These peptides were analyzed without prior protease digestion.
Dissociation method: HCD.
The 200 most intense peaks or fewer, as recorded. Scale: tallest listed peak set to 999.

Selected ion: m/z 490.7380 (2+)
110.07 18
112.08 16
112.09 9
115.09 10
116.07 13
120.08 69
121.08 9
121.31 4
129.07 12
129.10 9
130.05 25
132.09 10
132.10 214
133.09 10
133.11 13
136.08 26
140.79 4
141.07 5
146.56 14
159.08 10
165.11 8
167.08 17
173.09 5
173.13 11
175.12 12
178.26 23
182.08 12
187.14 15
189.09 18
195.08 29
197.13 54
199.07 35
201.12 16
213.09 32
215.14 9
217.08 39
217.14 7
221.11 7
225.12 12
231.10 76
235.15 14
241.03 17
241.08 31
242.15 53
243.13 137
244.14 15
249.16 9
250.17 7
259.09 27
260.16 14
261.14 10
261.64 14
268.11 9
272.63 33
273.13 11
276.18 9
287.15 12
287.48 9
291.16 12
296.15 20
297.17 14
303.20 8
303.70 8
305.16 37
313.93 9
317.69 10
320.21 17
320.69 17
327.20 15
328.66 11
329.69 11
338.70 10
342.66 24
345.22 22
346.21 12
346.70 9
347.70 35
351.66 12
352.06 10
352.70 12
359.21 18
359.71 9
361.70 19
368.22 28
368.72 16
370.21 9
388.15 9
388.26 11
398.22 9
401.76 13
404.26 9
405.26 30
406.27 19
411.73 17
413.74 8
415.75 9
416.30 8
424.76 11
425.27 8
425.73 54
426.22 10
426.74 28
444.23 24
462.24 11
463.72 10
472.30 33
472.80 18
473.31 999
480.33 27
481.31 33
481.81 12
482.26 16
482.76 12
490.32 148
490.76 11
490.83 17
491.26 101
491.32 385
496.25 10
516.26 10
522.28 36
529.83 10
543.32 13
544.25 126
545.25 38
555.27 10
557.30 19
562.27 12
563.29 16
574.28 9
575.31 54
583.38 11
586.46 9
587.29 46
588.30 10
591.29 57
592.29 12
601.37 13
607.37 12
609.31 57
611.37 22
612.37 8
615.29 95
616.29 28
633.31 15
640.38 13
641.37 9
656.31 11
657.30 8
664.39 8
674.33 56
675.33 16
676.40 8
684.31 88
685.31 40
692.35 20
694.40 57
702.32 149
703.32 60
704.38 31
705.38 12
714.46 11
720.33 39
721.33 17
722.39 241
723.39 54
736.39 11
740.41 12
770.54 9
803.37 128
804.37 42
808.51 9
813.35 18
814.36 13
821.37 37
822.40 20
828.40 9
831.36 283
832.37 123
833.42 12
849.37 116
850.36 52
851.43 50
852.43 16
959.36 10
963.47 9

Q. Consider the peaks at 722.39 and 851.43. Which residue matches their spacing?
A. The step is 129.04; glutamate (E) has residue mass 129.04 and matches it.

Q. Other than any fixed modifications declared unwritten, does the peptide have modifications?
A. No, there is none to report.

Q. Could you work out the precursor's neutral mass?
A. 979.461 Da [(m/z − 1.00728) × 2].

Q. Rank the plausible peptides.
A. EEFRASEL (prob. 0.99)

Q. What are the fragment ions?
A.
* 112.09 = Imm-R-NH3
* 120.08 = Imm-F
* 121.08 = Imm-F M+1
* 132.10 = y1
* 133.11 = y1 M+1
* 231.10 = a2
* 241.08 = b2-H2O
* 243.13 = y2-H2O
* 244.14 = y2-H2O M+1
* 259.09 = b2
* 261.14 = y2
* 272.63 = b4-H2O^2+
* 273.13 = b4-H2O^2+ M+1
* 351.66 = b6-H2O^2+
* 388.15 = b3-H2O
* 426.22 = y7^2+
* 544.25 = b4-H2O
* 545.25 = b4-H2O M+1
* 557.30 = y5-H2O
* 562.27 = b4
* 575.31 = y5
* 615.29 = b5-H2O
* 616.29 = b5-H2O M+1
* 702.32 = b6-H2O
* 703.32 = b6-H2O M+1
* 704.38 = y6-H2O
* 705.38 = y6-H2O M+1
* 720.33 = b6
* 721.33 = b6 M+1
* 722.39 = y6
* 723.39 = y6 M+1
* 831.36 = b7-H2O
* 832.37 = b7-H2O M+1
* 833.42 = y7-H2O
* 849.37 = b7
* 851.43 = y7
* 852.43 = y7 M+1

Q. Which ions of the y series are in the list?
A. y1, y2, y5, y6 and y7.

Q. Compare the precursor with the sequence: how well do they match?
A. A theoretical m/z of 490.7378 puts the error at +0.4 ppm.